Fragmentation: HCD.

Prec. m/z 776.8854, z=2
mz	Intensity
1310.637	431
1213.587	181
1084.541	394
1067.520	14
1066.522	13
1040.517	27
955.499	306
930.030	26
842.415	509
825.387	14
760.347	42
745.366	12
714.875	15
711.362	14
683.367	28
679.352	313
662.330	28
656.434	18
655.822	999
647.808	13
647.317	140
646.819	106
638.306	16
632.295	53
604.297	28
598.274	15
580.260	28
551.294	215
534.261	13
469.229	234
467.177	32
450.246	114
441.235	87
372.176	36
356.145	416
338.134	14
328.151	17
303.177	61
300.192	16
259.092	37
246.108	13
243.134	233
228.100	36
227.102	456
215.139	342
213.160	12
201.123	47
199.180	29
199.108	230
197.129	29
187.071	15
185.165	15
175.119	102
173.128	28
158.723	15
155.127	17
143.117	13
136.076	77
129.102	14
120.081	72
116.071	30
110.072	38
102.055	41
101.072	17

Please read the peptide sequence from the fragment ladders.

The neutral mass is 1551.756 Da for the 2+ precursor at m/z 776.8854.

y series from the C-terminal end, starting value H2O + H+ (19.018):
y1 175.119: +156.101 = R
y2 303.177: +128.058 = Q
y3 450.246: +147.069 = F
y4 551.294: +101.048 = T
y5 679.352: +128.058 = Q
y6 842.415: +163.063 = Y
y7 955.499: +113.084 = L/I
y8 1084.541: +129.042 = E
y9 1213.587: +129.046 = E
y10 1310.637: +97.050 = P
Step from the final y ion to the whole peptide (MH+): 242.13 = a gap that could be E + L/I, or K + N

The b series goes from the N-terminus, and its starting value is a proton (1.007):
b2 243.134: +242.127 = a gap that could be E + L/I, or K + N
b4 469.229: +226.095 = a gap that could be E + P
b5 598.274: +129.045 = E
b6 711.362: +113.088 = L/I

Putting the steps together: [242.127 Da]PEELYQTFQR. This is not a full sequence. I and L are not distinguished.

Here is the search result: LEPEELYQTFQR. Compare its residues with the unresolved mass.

242.127: LE, 242.127 by calculation
Calculated mass 1551.757 Da; observed 1551.756 Da.

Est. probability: 99%
Peak identities: {"y10++": 655.822, "y6": 842.415, "EP internal": 227.102, "y10": 1310.637, "EPE internal": 356.145, "y8": 1084.541, "a2": 215.139, "y5": 679.352, "y7": 955.499, "b4": 469.229, "b2": 243.134, "EP-CO internal": 199.108, "y4": 551.294, "y9": 1213.587, "y10-H2O++ isotope": 647.317, "y3": 450.246, "y10-H2O++": 646.819, "y1": 175.119, "a4": 441.235, "immonium Y": 136.076, "immonium F": 120.081, "y2": 303.177, "PEELY internal": 632.295, "PEELYQ internal": 760.347, "immonium E": 102.055, "EE internal": 259.092, "EEL internal": 372.176, "y5-NH3": 662.330, "b5-H2O": 580.260, "immonium Q": 101.072, "b5": 598.274, "y6-NH3": 825.387, "EPE-H2O internal": 338.134, "b6": 711.362, "y8-NH3": 1067.520, "y4-NH3": 534.261, "y8-H2O": 1066.522}